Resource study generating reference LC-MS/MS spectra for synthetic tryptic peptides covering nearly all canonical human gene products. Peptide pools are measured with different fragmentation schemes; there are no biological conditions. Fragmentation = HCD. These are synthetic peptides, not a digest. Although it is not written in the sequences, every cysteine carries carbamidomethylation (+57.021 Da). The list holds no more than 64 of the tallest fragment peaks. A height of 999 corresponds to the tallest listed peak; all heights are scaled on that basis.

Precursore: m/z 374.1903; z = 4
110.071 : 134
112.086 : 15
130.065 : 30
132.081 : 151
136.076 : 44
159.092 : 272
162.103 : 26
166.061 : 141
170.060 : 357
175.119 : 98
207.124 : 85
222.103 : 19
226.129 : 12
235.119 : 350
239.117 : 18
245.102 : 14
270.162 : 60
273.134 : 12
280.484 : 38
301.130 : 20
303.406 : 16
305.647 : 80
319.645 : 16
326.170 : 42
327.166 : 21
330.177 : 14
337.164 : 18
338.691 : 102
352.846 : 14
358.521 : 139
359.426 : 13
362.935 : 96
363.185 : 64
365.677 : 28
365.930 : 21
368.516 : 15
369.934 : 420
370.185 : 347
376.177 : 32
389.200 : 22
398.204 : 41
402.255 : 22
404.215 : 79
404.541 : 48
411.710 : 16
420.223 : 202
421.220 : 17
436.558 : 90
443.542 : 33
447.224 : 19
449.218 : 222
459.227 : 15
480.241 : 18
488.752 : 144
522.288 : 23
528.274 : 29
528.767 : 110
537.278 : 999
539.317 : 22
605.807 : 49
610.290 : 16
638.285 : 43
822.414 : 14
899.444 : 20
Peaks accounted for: 175.119 y1; 402.255 y3; 539.317 y4; 270.162 y4++; 338.691 y5++; 226.129 y5+++; 420.223 y6++; 280.484 y6+++; 488.752 y7++; 326.170 y7+++; 537.278 y8++; 358.521 y8+++; 605.807 y9++; 303.406 y9++++; 436.558 y10+++; 522.288 y4-NH3; 330.177 y5-NH3++; 822.414 y6-NH3; 411.710 y6-NH3++; 480.241 y7-NH3++; 528.767 y8-NH3++; 369.934 prec-NH3++++; 207.124 int. PH-CO; 235.119 int. PH; 273.134 int. HY-CO; 301.130 int. HY; 110.071 imm. H; 112.086 imm. R-NH3; 136.076 imm. Y; 159.092 imm. W; 370.185 prec-NH3++++ isotope
Possible identities:
- WPHPHYHHARR: 0.99
Modified residues: none | Theoretical neutral mass: 1492.7337 Da | Matched intensity: 69% | Bond coverage: 9 of 10 | Order not shown by the fragments: A9-R10